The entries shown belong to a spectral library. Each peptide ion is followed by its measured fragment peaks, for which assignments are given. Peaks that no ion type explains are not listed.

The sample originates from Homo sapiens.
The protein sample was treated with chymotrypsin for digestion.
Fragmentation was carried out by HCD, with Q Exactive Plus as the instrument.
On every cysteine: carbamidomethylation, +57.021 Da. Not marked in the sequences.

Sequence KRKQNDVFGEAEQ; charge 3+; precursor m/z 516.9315
101.071,9.7 <imm. Q>
102.055,26.2 <imm. E>
120.081,13.3 <imm. F>
129.066,4.9 <y1-H2O>
130.050,78.2 <y1-NH3>
147.076,100.0 <y1>
187.072,6.8 <internal GE>
187.107,23.7 <internal DV-CO>
201.086,11.8 <internal EA>
205.097,5.1 <internal FG>
215.102,4.2 <internal DV>
258.108,25.6 <y2-H2O>
334.139,5.4 <internal FGE>
435.251,5.6 <b7^2>
500.272,5.2 <b8-NH3^2>
508.785,15.6 <b8^2>
537.295,12.7 <b9^2>
592.810,5.6 <b10-H2O^2>
593.308,6.0 <b10-NH3^2>
601.817,48.9 <b10^2>
628.328,9.6 <b11-H2O^2>
628.827,9.8 <b11-NH3^2>
637.336,68.7 <b11^2>
692.853,5.4 <b12-H2O^2>
693.346,7.7 <b12-NH3^2>
701.857,43.1 <b12^2>
770.433,5.4 <b6>
869.495,8.2 <b7>
1016.557,4.2 <b8>
Confidence: 99%

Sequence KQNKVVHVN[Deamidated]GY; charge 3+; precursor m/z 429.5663
110.071,19.5 <imm. H>
120.081,4.2 <b2-H2O^2>
136.076,100.0 <imm. Y>
182.081,59.2 <y1>
209.139,4.4 <internal VH-CO>
237.134,10.2 <internal VH>
239.102,12.9 <y2>
239.150,3.8 <b2-H2O>
240.134,7.0 <b2-NH3>
336.202,5.5 <internal VVH>
354.129,4.9 <y3>
409.237,11.5 <b7-NH3^2>
417.751,13.3 <b7^2>
453.192,3.6 <y4>
458.772,6.2 <b8-NH3^2>
467.285,11.4 <b8^2>
499.304,3.7 <b4>
544.802,8.3 <b10-NH3^2>
553.310,10.4 <b10^2>
689.331,3.3 <y6>
Confidence: 99%